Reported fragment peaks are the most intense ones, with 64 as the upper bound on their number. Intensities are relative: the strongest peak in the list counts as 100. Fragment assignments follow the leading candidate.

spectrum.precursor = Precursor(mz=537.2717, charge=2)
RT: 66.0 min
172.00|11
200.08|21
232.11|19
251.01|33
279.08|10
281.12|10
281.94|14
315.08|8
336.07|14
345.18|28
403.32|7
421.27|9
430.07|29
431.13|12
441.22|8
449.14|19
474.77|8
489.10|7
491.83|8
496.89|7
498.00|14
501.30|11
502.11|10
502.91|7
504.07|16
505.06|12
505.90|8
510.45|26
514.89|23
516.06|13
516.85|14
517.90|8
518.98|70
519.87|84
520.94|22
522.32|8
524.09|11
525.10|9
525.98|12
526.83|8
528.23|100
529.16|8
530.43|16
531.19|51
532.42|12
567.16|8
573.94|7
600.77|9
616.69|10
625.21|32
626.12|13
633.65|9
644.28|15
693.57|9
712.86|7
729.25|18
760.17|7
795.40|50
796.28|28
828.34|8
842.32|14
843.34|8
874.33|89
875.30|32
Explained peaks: 172.00 a2; 200.08 b2; 232.11 y2; 315.08 b3; 345.18 y3; 430.07 b4; 528.23 precursor-H2O++; 531.19 y4; 644.28 y5; 729.25 b6; 842.32 b7; 843.34 b7 13C; 874.33 y7; 875.30 y7 13C
Likeliest peptide: [Carbamidomethyl]-AADDLWIGR (possible); or [Carbamidomethyl]-AADDLWLGR (unlikely)
Leucine and isoleucine cannot be told apart here.
Measured neutral mass: 1072.529 Da

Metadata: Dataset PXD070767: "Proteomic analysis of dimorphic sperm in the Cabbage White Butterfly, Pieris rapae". Sample species: Pieris rapae rapae. The sample: health: wild-caught adult male. Digestion was done with trypsin. Run on Orbitrap Fusion Lumos, fragmented with CID. Fragment tolerance: 0.5 m/z.